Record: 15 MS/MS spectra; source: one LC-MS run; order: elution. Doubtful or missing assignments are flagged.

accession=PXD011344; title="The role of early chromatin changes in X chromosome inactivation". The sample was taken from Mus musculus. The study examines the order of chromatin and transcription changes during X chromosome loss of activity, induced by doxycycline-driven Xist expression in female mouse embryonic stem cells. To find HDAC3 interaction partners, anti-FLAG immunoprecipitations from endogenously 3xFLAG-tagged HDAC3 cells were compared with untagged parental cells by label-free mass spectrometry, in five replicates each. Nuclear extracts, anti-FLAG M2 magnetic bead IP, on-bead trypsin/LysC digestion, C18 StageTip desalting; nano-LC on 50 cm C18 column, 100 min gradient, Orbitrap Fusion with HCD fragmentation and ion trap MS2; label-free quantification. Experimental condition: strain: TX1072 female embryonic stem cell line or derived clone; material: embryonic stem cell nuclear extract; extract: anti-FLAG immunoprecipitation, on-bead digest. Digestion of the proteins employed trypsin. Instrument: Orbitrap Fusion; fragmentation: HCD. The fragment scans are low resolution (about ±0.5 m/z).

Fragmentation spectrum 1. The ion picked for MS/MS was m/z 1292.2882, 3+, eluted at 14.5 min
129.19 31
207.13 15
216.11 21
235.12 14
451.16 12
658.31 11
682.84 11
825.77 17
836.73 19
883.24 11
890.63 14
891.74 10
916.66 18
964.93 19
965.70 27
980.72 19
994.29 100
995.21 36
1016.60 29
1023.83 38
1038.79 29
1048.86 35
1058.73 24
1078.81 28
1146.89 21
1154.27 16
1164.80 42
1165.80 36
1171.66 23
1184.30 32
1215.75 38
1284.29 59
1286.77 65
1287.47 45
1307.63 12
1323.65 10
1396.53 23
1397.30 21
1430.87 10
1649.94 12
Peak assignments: 129.19 y1-H2O+, 207.13 a2+, 216.11 y2-H2O+, 235.12 b2+, 451.16 b4+, 658.31 y6+, 890.63 y16++, 1016.60 y9+, 1038.79 y19++, 1048.86 b20++, 1146.89 y21++ or b22++, 1171.66 y33+++, 1396.53 y26++
Assignment: SFESKPSAHLPAGHHSEPAKPVHSQSQPNFSSYSSK
Confidence: toss-up, 60%
Other contenders: -
Observed mass: 3873.843 Da

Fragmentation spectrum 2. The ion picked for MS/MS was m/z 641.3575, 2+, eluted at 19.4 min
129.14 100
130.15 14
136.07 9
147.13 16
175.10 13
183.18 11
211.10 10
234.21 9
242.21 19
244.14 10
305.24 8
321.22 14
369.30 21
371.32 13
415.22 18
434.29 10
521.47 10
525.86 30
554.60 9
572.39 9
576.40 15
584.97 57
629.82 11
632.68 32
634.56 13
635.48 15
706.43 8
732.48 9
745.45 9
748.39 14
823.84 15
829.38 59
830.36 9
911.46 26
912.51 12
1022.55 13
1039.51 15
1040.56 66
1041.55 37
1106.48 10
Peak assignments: 129.14 y1-H2O+, 136.07 immonium Y, 147.13 y1+, 234.21 y2+, 242.21 b2+, 321.22 y3+, 371.32 b3+, 434.29 y4+, 584.97 y10++, 632.68 precursor-H2O++, 748.39 y7+, 911.46 y8+, 912.51 y8+ isotope, 1022.55 y9-H2O+, 1040.56 y9+, 1041.55 y9+ isotope
Assignment: IKEYNSLLSSK
Confidence: near certain, 99%
Other contenders: -
Matched intensity: 56% | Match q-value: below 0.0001 | Observed mass: 1280.700 Da

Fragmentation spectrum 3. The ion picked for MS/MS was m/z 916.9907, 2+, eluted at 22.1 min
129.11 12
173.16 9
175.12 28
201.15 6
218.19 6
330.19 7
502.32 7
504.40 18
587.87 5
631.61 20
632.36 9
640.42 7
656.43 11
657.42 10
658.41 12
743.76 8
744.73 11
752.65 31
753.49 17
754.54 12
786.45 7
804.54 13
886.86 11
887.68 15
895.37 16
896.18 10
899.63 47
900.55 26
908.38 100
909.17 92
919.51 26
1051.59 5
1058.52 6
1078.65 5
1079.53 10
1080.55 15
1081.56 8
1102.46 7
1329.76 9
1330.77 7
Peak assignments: 173.16 a2+, 175.12 y1+, 201.15 b2+, 330.19 b3+, 504.40 y4+, 587.87 y10++, 631.61 y11++, 752.65 y13++, 908.38 precursor-H2O++, 919.51 y8+, 1058.52 y9-NH3+, 1329.76 b12+, 1330.77 b12+ isotope
Assignment: SIELESVRGTKESLER
Confidence: very likely, 90%
Other contenders: -
Matched intensity: 40% | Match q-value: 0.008 | Observed mass: 1831.967 Da

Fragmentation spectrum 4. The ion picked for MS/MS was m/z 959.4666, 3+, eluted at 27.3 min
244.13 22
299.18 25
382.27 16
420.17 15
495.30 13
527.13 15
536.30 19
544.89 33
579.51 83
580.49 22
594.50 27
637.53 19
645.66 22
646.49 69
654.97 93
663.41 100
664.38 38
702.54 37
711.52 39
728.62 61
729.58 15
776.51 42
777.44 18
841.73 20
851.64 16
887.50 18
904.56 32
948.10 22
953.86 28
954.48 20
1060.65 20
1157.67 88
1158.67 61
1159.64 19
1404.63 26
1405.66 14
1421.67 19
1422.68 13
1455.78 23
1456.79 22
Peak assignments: 244.13 y2+, 495.30 y5+, 536.30 b15+++, 579.51 y12++, 594.50 b11-H2O++, 654.97 b12++, 663.41 y7+, 664.38 y7+ isotope, 711.52 b13++, 728.62 y15++, 776.51 y8+, 777.44 y8+ isotope, 851.64 b16-H2O++, 887.50 y9-NH3+, 904.56 y9+, 953.86 precursor-H2O+++, 1060.65 y11+, 1157.67 y12+, 1158.67 y12+ isotope, 1404.63 b13-NH3+, 1405.66 b13-NH3+ isotope, 1421.67 b13+, 1422.68 b13+ isotope, 1455.78 y15+, 1456.79 y15+ isotope
Assignment: QHEHGTNQSSVCLPSNPGVQLPAGGHPK
Confidence: very likely, 90%
Other contenders: -
Matched intensity: 72% | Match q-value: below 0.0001 | Observed mass: 2875.378 Da

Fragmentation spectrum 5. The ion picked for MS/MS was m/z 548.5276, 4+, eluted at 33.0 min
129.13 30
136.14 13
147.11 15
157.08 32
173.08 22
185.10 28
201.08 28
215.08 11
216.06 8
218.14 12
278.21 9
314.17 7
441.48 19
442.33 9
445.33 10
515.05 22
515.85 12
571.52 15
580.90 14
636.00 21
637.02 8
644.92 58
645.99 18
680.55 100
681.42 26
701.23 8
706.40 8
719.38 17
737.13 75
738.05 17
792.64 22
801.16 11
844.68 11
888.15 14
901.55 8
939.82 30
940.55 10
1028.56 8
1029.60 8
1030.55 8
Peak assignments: 129.13 y1-H2O+, 147.11 y1+, 157.08 a2+, 185.10 b2+, 201.08 y2-NH3+, 218.14 y2+, 314.17 b3+, 445.33 y4+, 571.52 y10-H2O++, 636.00 y11-H2O++, 644.92 y11++, 680.55 y12++, 719.38 b7+, 737.13 y13++, 844.68 y15++, 888.15 y16++, 901.55 y8+, 939.82 y17++, 1030.55 y9+
Assignment: IAECSSQLAEEEEKAKNLAK
Confidence: near certain, 99%
Other contenders: -
Matched intensity: 65% | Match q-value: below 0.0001 | Observed mass: 2190.081 Da

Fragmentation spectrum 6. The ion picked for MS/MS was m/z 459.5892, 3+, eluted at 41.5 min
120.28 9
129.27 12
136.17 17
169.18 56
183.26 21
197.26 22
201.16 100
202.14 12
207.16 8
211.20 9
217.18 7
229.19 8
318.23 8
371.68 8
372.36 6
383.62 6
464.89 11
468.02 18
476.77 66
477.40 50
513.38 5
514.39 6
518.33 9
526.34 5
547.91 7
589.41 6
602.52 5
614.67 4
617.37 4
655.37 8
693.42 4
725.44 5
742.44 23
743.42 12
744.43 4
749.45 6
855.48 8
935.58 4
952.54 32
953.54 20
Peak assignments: 201.16 a2+, 211.20 b2-H2O+, 229.19 b2+, 318.23 y3+, 371.68 y7++, 383.62 y11+++, 464.89 b9-H2O++, 468.02 y9-H2O++, 476.77 y9++, 518.33 y5+, 526.34 y10++, 617.37 b6-H2O+, 655.37 y6+, 725.44 y7-NH3+, 742.44 y7+, 743.42 y7+ isotope, 855.48 y8+, 935.58 y9-NH3+, 952.54 y9+, 953.54 y9+ isotope
Assignment: DIPVPLSHSINGK
Confidence: near certain, 99%
Other contenders: -
Matched intensity: 58% | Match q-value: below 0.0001 | Observed mass: 1375.746 Da

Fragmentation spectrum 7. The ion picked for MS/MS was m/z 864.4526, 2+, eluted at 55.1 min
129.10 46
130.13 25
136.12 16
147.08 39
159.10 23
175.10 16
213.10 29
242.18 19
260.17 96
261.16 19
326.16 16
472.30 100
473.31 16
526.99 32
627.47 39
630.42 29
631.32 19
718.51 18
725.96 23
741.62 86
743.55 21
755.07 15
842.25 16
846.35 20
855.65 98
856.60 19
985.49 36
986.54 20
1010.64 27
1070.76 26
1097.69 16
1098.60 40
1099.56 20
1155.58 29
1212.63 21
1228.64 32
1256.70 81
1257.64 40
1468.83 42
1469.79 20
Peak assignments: 129.10 y1-H2O+, 147.08 y1+, 242.18 y2-H2O+, 260.17 y2+, 472.30 y4+, 473.31 y4+ isotope, 627.47 y12++, 630.42 y6+, 631.32 b5+, 718.51 b6+, 741.62 y14++, 743.55 y7+, 855.65 precursor-H2O++, 856.60 y8+, 985.49 b9+, 986.54 b9+ isotope, 1010.64 y10+, 1097.69 y11+, 1098.60 b10+, 1099.56 b10+ isotope, 1155.58 b11+, 1256.70 b12+, 1257.64 b12+ isotope, 1468.83 b14+, 1469.79 b14+ isotope
Assignment: MDIDRSPGLLGTPDLK
Confidence: near certain, 99%
Other contenders: -
Matched intensity: 75% | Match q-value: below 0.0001 | Observed mass: 1726.891 Da

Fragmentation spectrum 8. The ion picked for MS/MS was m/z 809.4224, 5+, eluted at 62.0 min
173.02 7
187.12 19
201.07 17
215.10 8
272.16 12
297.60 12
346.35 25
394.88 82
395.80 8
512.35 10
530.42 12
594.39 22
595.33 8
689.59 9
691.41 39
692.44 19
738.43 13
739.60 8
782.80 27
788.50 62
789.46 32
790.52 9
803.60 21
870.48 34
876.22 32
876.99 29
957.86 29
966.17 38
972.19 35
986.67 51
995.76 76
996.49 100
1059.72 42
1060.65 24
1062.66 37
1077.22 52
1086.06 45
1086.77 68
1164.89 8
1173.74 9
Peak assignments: 201.07 y3++, 297.60 y5++, 346.35 y6++, 394.88 y7++, 512.35 b4+, 530.42 y10++, 594.39 y5+, 595.33 y5+ isotope, 689.59 b12++, 691.41 y6+, 692.44 y6+ isotope, 738.43 b6+, 739.60 b6+ isotope, 782.80 b20+++, 788.50 y7+, 789.46 y7+ isotope, 876.22 b23+++, 972.19 b26+++, 996.49 y19++, 1059.72 y10+, 1060.65 y10+ isotope, 1062.66 b29+++, 1086.06 b30+++
Assignment: RLLEPEEPGLSRPPLPRDYEPPSLSSAPCAPPPPPQR
Confidence: very likely, 90%
Other contenders: -
Matched intensity: 60% | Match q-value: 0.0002 | Observed mass: 4042.076 Da

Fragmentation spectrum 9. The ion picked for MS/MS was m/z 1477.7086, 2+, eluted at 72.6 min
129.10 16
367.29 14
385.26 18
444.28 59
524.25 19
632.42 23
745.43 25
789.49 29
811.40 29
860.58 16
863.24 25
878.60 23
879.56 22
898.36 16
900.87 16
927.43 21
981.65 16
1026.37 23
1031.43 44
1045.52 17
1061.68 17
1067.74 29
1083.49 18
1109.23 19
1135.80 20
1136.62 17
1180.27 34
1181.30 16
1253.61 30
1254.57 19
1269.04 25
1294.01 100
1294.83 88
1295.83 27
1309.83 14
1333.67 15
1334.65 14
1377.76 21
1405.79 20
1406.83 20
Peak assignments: 129.10 y1-H2O+, 444.28 y4+, 524.25 b5+, 632.42 y6+, 745.43 y7+, 811.40 b8+, 860.58 y8+, 898.36 b9+, 927.43 y17-H2O++, 1026.37 b10+, 1083.49 b11+
Assignment: THDGLSEASQGPEDVVIEETDLSTPLSK
Confidence: very likely, 90%
Other contenders: -
Matched intensity: 26% | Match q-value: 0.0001 | Observed mass: 2953.403 Da

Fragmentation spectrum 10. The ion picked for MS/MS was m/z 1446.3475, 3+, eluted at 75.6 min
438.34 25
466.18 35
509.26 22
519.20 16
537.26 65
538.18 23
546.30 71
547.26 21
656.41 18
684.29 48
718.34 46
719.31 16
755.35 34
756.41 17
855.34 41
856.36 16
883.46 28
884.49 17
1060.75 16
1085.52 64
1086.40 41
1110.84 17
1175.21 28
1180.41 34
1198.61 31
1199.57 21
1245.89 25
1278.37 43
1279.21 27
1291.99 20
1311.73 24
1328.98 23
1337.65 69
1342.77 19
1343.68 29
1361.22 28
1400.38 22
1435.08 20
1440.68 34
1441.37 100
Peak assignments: 466.18 b5+, 509.26 a6+, 519.20 b6-H2O+, 537.26 b6+, 538.18 b6+ isotope, 546.30 y5+, 547.26 y5+ isotope, 656.41 y12++ or a7+, 684.29 b7+, 718.34 y7+, 719.31 y7+ isotope, 755.35 b8+, 756.41 b8+ isotope, 855.34 y8+, 856.36 y8+ isotope, 883.46 b9+, 884.49 b9+ isotope, 1085.52 y10+, 1086.40 y10+ isotope, 1110.84 b20++, 1175.21 b21++, 1180.41 y21++, 1198.61 y11+, 1199.57 y11+ isotope, 1278.37 y23++, 1311.73 y12+, 1328.98 y24++, 1342.77 b24++, 1400.38 b25++, 1440.68 precursor-H2O+++
Assignment: EGAAHAFAQYNMDQFTPVKIEGYDDQVLITEHGDLGNSR
Confidence: near certain, 99%
Other contenders: -
Matched intensity: 72% | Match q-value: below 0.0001 | Observed mass: 4336.021 Da

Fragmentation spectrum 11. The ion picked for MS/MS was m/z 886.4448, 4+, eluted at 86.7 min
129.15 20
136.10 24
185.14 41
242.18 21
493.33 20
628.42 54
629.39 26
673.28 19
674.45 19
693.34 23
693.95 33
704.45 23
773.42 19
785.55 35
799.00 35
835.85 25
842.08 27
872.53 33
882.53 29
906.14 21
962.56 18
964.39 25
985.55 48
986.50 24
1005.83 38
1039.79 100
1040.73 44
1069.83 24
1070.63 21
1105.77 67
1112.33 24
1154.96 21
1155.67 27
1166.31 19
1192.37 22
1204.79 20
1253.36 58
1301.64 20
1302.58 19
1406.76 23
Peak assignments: 136.10 immonium Y, 242.18 b2+, 674.45 y6+, 693.34 y18+++, 773.42 y7+, 785.55 y13++, 842.08 y14++, 872.53 b8-H2O+, 906.14 y15++, 962.56 y16++, 1039.79 y18++, 1406.76 y12+
Assignment: LQSTEFSPSGSEAGSPGLQIYPYEMLVVTNKGR
Confidence: very likely, 90%
Other contenders: -
Matched intensity: 30% | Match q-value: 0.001 | Observed mass: 3541.750 Da

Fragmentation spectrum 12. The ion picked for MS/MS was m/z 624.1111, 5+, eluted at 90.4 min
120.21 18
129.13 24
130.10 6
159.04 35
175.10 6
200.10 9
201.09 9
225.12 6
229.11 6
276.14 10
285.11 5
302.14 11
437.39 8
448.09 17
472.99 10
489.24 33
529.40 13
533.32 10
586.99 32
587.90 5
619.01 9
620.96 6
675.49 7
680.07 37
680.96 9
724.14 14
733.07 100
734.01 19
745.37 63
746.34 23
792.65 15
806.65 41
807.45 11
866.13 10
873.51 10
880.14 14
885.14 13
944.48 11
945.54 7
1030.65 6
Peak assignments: 120.21 immonium F, 159.04 immonium W, 175.10 y1+, 225.12 b2+, 276.14 y2+, 437.39 y7++, 472.99 y8++, 489.24 b12+++, 529.40 y9++, 533.32 y4+, 586.99 y10++ or b14+++, 619.01 b10++, 675.49 b11++, 680.07 y11++, 724.14 b12-H2O++, 733.07 b12++, 745.37 y6+, 746.34 y6+ isotope, 806.65 b13++, 873.51 y7+, 880.14 b14++, 944.48 y8+, 945.54 y8+ isotope, 1030.65 b16++
Assignment: HSLLEHSREFLDFFWDIAKPDQETR
Confidence: near certain, 99%
Other contenders: -
Matched intensity: 75% | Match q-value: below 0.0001 | Observed mass: 3115.519 Da

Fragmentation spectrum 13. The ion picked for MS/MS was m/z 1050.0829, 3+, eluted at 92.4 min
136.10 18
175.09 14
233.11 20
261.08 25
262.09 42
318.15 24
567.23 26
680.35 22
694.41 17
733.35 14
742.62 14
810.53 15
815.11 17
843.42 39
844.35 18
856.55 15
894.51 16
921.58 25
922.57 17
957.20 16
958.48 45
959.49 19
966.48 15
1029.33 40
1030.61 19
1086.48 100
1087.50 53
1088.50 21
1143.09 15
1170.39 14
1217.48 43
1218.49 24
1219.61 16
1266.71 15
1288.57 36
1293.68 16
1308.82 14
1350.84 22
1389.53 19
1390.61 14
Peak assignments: 136.10 immonium Y, 175.09 y1+, 233.11 a2+, 261.08 b2+, 262.09 y2+, 318.15 b3+, 567.23 y5+, 680.35 y6+, 843.42 y7+, 844.35 y7+ isotope, 958.48 y8+, 959.49 y8+ isotope, 966.48 b17++, 1029.33 y9+, 1086.48 y10+, 1087.50 y10+ isotope, 1217.48 y11+, 1218.49 y11+ isotope, 1288.57 y12+, 1350.84 y24++, 1389.53 y13+, 1390.61 y13+ isotope
Assignment: MEGMDDDAEDRMSYLTAMGADYLSCDSR
Confidence: near certain, 99%
Other contenders: -
Matched intensity: 70% | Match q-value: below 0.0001 | Observed mass: 3147.227 Da

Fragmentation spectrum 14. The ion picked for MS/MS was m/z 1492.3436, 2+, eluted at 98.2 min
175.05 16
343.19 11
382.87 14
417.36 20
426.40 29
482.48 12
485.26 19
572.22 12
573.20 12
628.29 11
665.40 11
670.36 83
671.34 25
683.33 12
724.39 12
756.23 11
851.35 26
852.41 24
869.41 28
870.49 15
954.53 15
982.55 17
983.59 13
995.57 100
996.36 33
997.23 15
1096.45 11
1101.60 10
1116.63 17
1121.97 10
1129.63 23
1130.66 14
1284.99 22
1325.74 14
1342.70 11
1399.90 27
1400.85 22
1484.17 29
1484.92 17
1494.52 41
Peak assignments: 175.05 y1+, 426.40 b4+, 670.36 b6+, 671.34 b6+ isotope, 724.39 b7-NH3+, 1116.63 b10+, 1325.74 b12-NH3+, 1342.70 b12+, 1399.90 y13+, 1400.85 y13+ isotope, 1484.17 precursor-NH3++
Assignment: GLVREDAVLYLLEIPKGETVTILAQSR
Confidence: very likely, 90%
Other contenders: -
Matched intensity: 33% | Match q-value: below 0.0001 | Observed mass: 2982.673 Da

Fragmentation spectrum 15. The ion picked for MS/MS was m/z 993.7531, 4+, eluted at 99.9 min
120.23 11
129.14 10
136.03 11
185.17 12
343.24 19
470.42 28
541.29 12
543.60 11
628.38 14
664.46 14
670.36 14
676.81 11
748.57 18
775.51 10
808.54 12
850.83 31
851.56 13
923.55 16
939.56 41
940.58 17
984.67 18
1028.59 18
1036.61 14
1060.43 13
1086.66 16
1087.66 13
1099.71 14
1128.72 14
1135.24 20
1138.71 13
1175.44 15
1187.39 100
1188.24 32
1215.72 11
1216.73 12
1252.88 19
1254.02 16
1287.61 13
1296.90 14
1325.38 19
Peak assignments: 120.23 immonium F, 129.14 y1-H2O+, 185.17 a2+, 343.24 y3+, 470.42 y8++, 541.29 b5+, 670.36 b6+, 923.55 b9+, 939.56 y8+, 940.58 y8+ isotope, 1036.61 b10+, 1086.66 y9+, 1087.66 y9+ isotope, 1138.71 y19++, 1187.39 y20++, 1215.72 y10+ or b23++, 1252.88 y21++
Assignment: LVDNVEGPVISSNGSMPLMFRGEEVVEFPQEELPVK
Confidence: very likely, 90%
Other contenders: -
Matched intensity: 50% | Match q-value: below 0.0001 | Observed mass: 3970.983 Da